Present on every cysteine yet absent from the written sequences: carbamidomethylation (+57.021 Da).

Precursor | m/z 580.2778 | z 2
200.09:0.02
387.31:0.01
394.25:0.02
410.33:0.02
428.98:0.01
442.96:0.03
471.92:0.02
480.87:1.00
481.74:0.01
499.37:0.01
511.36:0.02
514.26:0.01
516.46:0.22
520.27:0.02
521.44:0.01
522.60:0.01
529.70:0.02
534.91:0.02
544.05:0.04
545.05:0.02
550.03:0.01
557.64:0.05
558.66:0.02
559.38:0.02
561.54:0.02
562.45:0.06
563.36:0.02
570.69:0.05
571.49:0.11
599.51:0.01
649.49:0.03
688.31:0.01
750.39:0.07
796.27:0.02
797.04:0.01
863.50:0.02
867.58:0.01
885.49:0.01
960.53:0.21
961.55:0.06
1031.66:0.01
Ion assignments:
649.49: y5
750.39: y6
863.50: y7
960.53: y8
480.87: y8++
516.46: y9++
410.33: b5
511.36: b6
471.92: y8-H2O++
571.49: precursor-H2O++
961.55: y8 M+1
Possible peptides:
1. GAAPITEDEEK	secure, 99%
Modified residues: none | Elemental formula: C48H78N12O21 | Precursor error: +0.5 ppm | Intensity explained: 75% | Bonds covered: 5 of 10 | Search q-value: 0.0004

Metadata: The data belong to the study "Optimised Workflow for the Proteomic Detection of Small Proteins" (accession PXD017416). The analysed material came from Bacillus subtilis subsp. subtilis str. 168. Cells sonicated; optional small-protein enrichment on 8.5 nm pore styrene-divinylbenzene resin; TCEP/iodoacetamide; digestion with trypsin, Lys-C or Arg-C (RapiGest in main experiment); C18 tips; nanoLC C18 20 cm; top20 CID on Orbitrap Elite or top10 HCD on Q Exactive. Recorded for this sample: strain: 168 trp+; material: cells (intracellular proteins); extract: Lys-C digest; method: LTQ Orbitrap Elite, CID. The peptides result from digestion with trypsin. Method used for fragmentation: CID. Fragment tolerance: 0.5 m/z.